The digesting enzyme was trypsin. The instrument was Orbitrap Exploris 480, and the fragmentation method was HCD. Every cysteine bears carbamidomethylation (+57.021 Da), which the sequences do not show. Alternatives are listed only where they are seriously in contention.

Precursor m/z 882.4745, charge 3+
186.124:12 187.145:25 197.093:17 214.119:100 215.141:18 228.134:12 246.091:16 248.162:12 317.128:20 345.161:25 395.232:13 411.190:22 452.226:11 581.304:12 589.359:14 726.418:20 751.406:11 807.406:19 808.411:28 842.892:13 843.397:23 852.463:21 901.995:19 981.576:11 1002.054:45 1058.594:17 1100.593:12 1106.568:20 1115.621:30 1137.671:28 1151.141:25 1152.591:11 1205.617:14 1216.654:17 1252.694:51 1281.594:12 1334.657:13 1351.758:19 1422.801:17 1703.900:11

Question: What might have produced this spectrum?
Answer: VNMANLSIVGSHAVN[+0.9840]GVAAIHSEILK, probability 0.99

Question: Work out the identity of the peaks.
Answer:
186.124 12 a2+
187.145 25 y3++
197.093 17 b2-NH3+
214.119 100 b2+
215.141 18 ?
228.134 12 NL internal
246.091 16 NM internal
248.162 12 ?
317.128 20 NMA internal
345.161 25 b3+
395.232 13 ?
411.190 22 ?
452.226 11 ?
581.304 12 ?
589.359 14 y5+
726.418 20 y6+
751.406 11 ?
807.406 19 ?
808.411 28 ?
842.892 13 ?
843.397 23 ?
852.463 21 y17++
901.995 19 y18++
981.576 11 y9+
1002.054 45 y20++
1058.594 17 y21++
1100.593 12 ?
1106.568 20 ?
1115.621 30 y22++
1137.671 28 y11+
1151.141 25 y23++
1152.591 11 ?
1205.617 14 b12-H2O+
1216.654 17 y24++
1252.694 51 y12+
1281.594 12 ?
1334.657 13 ?
1351.758 19 y13+
1422.801 17 y14+
1703.900 11 y17+

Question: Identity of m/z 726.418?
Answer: m/z 726.418 is y6+: the last 6 residues (HSEILK), charge 1+.